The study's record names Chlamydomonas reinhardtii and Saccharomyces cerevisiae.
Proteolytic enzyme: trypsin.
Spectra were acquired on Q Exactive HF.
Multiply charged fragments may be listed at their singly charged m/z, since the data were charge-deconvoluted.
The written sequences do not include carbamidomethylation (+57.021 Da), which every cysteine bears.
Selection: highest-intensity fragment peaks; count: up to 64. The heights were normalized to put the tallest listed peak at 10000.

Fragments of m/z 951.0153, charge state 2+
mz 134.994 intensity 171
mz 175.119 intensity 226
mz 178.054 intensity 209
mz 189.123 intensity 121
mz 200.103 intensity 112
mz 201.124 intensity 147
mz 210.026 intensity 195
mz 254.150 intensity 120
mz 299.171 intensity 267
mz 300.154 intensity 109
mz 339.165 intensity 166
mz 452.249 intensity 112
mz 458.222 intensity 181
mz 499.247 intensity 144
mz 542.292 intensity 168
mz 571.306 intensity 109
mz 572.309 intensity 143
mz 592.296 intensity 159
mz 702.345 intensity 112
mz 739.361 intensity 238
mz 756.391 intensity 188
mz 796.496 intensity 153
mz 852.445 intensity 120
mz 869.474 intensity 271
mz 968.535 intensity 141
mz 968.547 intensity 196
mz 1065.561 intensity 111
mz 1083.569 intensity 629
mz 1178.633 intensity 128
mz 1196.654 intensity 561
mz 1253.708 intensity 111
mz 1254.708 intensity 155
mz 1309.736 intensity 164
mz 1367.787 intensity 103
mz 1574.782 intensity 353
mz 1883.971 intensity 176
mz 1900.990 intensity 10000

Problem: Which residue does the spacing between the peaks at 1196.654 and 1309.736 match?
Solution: A difference of 113.082 is observed; it matches leucine or isoleucine (L/I), residue mass 113.084.

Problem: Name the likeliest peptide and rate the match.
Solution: QAVITNELVDIITGASSLG, probability 99%

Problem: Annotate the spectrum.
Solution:
189.123 y2
200.103 b2
299.171 b3
592.296 y7
739.361 b7-NH3
756.391 b7
852.445 b8-NH3
869.474 b8
968.535 b9
1065.561 b10-H2O
1083.569 b10
1178.633 b11-H2O
1196.654 b11
1309.736 b12

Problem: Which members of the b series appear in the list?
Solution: b2, b3, b7, b8, b9, b10, b11 and b12.

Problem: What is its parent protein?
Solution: ATP synthase subunit gamma, mitochondrial (ATP3, P38077, Saccharomyces cerevisiae), residues 293 to 311.

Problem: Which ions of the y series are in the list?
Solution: y2 and y7.

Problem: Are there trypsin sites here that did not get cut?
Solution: Zero missed sites.